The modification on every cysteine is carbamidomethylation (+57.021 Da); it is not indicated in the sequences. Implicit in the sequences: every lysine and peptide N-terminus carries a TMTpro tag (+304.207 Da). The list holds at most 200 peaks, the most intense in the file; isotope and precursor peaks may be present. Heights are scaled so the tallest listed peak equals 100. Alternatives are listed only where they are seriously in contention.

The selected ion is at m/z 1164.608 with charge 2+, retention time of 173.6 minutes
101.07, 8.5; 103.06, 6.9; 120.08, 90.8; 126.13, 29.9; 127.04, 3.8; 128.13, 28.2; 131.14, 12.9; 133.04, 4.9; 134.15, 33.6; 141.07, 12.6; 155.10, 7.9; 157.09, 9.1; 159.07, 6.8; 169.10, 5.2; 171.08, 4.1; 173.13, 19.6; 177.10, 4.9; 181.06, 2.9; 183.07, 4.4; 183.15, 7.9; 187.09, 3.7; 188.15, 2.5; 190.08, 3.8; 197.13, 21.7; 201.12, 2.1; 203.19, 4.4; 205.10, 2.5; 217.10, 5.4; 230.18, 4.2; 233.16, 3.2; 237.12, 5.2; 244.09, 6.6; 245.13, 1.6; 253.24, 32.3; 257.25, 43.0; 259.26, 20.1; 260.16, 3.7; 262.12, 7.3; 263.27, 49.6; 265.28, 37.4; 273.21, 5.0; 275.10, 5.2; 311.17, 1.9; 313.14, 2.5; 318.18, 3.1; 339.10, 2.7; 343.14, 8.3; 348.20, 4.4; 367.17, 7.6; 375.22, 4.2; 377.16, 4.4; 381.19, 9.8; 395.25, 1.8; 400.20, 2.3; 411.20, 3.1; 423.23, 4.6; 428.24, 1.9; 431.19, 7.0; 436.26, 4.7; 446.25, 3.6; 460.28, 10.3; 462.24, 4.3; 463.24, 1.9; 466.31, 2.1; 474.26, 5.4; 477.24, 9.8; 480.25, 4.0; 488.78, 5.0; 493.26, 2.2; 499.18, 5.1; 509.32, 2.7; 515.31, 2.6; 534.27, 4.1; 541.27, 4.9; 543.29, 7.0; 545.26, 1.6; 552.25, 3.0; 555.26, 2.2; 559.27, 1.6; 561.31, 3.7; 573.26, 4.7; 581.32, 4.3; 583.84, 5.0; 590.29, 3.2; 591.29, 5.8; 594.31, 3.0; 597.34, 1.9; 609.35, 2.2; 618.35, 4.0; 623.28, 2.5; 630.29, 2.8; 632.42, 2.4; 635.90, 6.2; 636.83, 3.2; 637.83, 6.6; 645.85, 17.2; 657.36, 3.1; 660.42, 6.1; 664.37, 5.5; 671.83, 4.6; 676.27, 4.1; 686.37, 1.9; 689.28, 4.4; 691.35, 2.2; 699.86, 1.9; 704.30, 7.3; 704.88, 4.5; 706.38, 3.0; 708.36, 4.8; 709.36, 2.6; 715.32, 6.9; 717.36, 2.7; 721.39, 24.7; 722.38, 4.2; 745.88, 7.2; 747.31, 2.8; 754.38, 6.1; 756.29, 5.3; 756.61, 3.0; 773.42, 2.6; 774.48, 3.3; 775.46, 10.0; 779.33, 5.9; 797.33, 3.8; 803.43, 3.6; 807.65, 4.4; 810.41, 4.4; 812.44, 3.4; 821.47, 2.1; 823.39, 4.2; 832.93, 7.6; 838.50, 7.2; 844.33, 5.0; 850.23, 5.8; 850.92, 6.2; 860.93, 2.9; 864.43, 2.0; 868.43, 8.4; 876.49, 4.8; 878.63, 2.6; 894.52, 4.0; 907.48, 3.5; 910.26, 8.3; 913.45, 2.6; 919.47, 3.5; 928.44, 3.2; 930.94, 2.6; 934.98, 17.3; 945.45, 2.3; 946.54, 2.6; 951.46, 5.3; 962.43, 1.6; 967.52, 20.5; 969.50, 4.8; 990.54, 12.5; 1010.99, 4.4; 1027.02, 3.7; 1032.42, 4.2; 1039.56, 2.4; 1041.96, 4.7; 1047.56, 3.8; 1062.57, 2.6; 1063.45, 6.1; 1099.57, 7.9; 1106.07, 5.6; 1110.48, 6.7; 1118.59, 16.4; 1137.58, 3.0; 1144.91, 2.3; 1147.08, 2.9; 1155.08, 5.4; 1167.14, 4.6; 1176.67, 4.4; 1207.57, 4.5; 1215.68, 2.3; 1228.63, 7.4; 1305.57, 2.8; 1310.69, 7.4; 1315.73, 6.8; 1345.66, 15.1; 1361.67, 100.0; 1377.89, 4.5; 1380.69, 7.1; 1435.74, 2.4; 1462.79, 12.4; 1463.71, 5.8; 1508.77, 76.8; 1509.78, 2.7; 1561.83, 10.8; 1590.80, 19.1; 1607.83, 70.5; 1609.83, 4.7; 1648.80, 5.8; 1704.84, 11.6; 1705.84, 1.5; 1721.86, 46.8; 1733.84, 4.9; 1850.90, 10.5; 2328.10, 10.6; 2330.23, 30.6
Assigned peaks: 260.16 (y2+), 460.28 (y4+), 664.37 (y6+), 721.39 (y7+), 967.52 (y9+), 660.42 (b3+), 775.46 (b4+), 876.49 (b5+), 990.54 (b6+), 1047.56 (b7+), 1118.59 (b8+), 1361.67 (b11+), 1508.77 (b12+), 1607.83 (b13+), 1721.86 (b15+), 803.43 (y8-NH3+), 1590.80 (b13-NH3+), 1704.84 (b15-NH3+), 1850.90 (b16-H2O+), 632.42 (a3+), 201.12 (int LS), 205.10 (int GF), 244.09 (int AGD), 262.12 (int GGF), 101.07 (immonium Q), 120.08 (immonium F), 126.13 (tag reporter), 128.13 (tag reporter), 131.14 (tag reporter), 134.15 (tag reporter), 1509.78 (b12+ 13C), 1705.84 (b15-NH3+ 13C)
Leading candidate: EIIDTNGAGDAFVGGFLSQL - 99%
Molecular formula: C98[13C]7H163N23[15N]2O34; Source protein: Adenosine kinase (ADK, P55262); Measured neutral mass: 2327.201 Da; Cleavage: one end was not made by the enzyme; Stretches of unproven order: E1-I3, G9-A11, L17-S18, Q19-L20

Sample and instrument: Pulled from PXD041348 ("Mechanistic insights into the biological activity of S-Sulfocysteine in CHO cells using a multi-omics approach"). The sample is from Cricetulus griseus. Conditions of this sample: run type: fraction series; strain: CHO-K1 GS; material: cells; extract: tryptic peptides, high pH reversed-phase fraction; fraction: fraction 3. The protease used was trypsin. Mass spectrometer used: timsTOF Pro.